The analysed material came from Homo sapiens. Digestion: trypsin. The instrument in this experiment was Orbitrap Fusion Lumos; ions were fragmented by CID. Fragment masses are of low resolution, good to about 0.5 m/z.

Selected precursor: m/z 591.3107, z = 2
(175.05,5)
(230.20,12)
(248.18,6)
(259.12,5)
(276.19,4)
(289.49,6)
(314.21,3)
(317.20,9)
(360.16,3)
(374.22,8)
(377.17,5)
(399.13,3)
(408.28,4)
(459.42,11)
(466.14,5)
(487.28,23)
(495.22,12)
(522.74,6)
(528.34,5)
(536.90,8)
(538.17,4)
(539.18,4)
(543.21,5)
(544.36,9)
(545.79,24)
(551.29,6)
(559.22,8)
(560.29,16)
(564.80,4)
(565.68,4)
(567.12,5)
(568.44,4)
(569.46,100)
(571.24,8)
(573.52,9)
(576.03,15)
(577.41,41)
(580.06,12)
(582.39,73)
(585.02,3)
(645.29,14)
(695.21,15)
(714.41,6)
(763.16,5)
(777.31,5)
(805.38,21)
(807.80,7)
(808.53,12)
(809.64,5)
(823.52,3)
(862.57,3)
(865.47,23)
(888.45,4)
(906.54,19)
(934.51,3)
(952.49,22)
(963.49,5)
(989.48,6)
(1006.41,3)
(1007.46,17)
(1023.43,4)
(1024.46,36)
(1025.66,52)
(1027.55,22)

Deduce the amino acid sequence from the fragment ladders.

From precursor m/z 591.3107 and charge 2+, the neutral mass comes to 1180.607 Da.

y series, read from the C-terminus, starting from water plus a proton (19.018):
y1 175.05: +156.03 = R
y2 276.19: +101.14 = T
y3 377.17: +100.98 = T
y? 695.21: +318.04 = a gap, not read here
y? 808.53: +113.32 = L/I
y? 865.47: +56.94 = G
From the final y ion to the full peptide (MH+): 316.14 = S with the terminal +229.16

b series read N-terminus first; origin at a proton (1.007):
b1 317.20: +316.19 = S with the terminal +229.16
b2 374.22: +57.02 = G
b3 487.28: +113.06 = L/I
b5 645.29: +158.01 = a mass that would fit A + S, or G + T
b6 805.38: +160.09 = C(+57.02)
b7 906.54: +101.16 = T
b8 1007.46: +100.92 = T
Subtracting water and the last b ion from MH+: 156.14 = R

Together the steps give (+229.16)-SGL<158.01>C(+57.02)TTR, with each open stretch written as its mass. L stands for leucine or isoleucine, which have the same mass.

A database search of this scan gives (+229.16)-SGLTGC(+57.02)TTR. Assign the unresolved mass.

- TG: calculated 158.069, observed 158.01
The whole peptide comes to 1180.607 Da, against 1180.607 measured.

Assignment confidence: almost certain
Fragment assignments:
- y1, 175.05
- y2-NH3, 259.12
- y2, 276.19
- b1, 317.20
- y3-NH3, 360.16
- b2, 374.22
- y3, 377.17
- a3, 459.42
- b3, 487.28
- prec-H2O²⁺, 582.39
- b5, 645.29
- y6, 695.21
- b6, 805.38
- y7, 808.53
- y7 M+1, 809.64
- y8, 865.47
- b7-H2O, 888.45
- b7, 906.54
- b8-H2O, 989.48
- b8, 1007.46